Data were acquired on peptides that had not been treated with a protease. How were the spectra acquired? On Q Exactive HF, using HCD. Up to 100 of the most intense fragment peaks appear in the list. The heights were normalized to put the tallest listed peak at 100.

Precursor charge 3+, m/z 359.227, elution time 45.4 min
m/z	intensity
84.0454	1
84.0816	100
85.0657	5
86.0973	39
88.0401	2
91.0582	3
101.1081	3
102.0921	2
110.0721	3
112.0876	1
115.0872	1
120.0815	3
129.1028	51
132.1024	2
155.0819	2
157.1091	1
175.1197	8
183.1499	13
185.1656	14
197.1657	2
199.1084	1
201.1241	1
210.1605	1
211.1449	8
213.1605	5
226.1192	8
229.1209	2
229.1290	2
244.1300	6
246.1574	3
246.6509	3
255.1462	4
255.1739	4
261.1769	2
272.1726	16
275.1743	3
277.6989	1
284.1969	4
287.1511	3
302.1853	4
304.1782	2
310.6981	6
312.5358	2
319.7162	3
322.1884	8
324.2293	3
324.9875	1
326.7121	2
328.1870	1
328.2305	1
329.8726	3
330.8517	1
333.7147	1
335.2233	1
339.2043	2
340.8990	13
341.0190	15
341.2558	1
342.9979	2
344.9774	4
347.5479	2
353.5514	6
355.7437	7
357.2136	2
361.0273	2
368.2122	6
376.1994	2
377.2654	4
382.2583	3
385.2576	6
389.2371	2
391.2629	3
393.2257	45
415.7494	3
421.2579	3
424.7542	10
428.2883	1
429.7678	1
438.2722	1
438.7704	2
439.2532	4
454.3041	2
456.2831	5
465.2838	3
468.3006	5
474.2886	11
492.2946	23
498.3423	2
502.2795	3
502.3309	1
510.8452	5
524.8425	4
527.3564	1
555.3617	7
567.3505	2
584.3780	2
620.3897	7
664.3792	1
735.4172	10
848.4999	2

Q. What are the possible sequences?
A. KVLDKVFRA
Estimated confidence: 0.99

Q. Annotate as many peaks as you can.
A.
- 84.08: Imm-K-NH3
- 393.23: y3
- 86.10: Imm-L/I
- 492.29: y4
- 474.29: y8++
- 735.42: y6
- 424.75: y7++
- 211.14: b2-NH3
- 620.39: y5
- 353.55: precursor-NH3+++
- 368.21: y6++
- 310.70: y5++
- 456.28: b4
- 439.25: b4-NH3
- 302.19: y5-NH3++
- 120.08: Imm-F
- 465.28: y8-H2O++
- 246.16: y2
- 246.65: y4++
- 415.75: y7-H2O++
- 101.11: a1
- 324.23: b3-NH3
- 584.38: b5
- 229.13: y2-NH3
- 357.21: internal LDK
- 567.35: b5-NH3
- 376.20: y3-NH3
- 88.04: Imm-D
- 848.50: y7
- 428.29: a4
- 328.19: internal VLD
- 333.71: b6-NH3++
- 438.27: b4-H2O
- 341.26: b3
- 210.16: b2-H2O
- 112.09: Imm-R-NH3

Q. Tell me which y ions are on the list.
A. y2, y3, y4, y5, y6, y7 and y8.

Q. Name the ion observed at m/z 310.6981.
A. The signal at m/z 310.6981 corresponds to y5++, namely the last 5 residues (KVFRA), charge 2+.

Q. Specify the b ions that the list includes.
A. b3, b4 and b5.

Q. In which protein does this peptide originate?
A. Transport and Golgi organization protein 1 homolog (MIA3, Q5JRA6), residues 973 to 981.